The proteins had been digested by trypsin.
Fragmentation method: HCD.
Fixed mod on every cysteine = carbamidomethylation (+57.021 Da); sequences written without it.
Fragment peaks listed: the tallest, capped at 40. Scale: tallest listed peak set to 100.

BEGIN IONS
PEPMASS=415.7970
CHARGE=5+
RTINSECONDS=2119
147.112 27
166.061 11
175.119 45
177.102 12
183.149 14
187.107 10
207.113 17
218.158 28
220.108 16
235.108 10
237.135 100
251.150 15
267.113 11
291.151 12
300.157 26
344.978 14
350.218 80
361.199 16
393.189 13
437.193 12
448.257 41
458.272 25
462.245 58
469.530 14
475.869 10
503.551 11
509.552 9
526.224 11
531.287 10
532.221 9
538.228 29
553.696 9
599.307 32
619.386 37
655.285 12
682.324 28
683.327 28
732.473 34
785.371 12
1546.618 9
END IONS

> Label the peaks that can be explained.
175.12 = y1; 361.20 = y2; 462.25 = y3; 599.31 = y4; 300.16 = y4^2+; 785.37 = y6; 393.19 = y6^2+; 655.29 = y10^2+; 437.19 = y10^3+; 538.23 = y13^3+; 237.14 = b2; 350.22 = b3; 291.15 = y4-18^2+; 251.15 = int(HL)

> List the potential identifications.
VHLLSTDHEEEGEHTWR
Confidence in the match: 99%

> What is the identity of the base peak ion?
m/z 237.135 is assigned as b2, that is, the first 2 residues (VH), charge 1+.

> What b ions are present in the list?
b2 and b3.

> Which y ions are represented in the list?
y1, y2, y3, y4, y6, y10 and y13.

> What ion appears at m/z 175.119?
The signal at m/z 175.119 is annotated y1: the last residue (R), charge 1+.